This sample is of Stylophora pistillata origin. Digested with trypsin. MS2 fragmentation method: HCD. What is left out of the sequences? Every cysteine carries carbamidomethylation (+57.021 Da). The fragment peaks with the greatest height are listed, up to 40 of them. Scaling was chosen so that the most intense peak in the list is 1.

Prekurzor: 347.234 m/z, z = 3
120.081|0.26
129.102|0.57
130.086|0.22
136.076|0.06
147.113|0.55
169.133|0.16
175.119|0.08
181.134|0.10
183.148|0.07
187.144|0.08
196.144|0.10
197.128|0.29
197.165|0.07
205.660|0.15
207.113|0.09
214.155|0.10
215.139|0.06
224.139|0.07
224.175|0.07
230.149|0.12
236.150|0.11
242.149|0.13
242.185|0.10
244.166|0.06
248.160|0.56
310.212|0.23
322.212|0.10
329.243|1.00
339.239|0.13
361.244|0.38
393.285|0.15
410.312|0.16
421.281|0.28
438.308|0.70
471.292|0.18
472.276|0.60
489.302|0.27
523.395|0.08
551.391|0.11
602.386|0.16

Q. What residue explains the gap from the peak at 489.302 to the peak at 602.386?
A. For a gap of 113.084, the match is leucine or isoleucine (L/I), with residue mass 113.084.

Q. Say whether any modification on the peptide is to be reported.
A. Nope.

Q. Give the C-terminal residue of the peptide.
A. Lysine [K].

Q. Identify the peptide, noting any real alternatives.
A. KLPVLQITK
Certainty: very high, 99%

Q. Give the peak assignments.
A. 147.113 [y1 +K] | 248.160 [y2 +T] | 361.244 [y3 +I] | 489.302 [y4 +Q] | 602.386 [y5 +L] | 242.185 [b2 +KL] | 339.239 [b3 +P] | 438.308 [b4 +V] | 551.391 [b5 +L] | 129.102 [y1-18] | 130.086 [y1-17] | 230.149 [y2-18] | 471.292 [y4-18] | 472.276 [y4-17] | 236.150 [y4-18(2+)] | 224.175 [b2-18] | 322.212 [b3-17] | 421.281 [b4-17] | 410.312 [a4] | 523.395 [a5] | 169.133 [int(PV-28)] | 187.144 [int(IT-28)] | 197.128 [int(PV)] | 214.155 [int(LQ-28)] | 215.139 [int(IT)] | 242.149 [int(LQ)] | 310.212 [int(LPV)]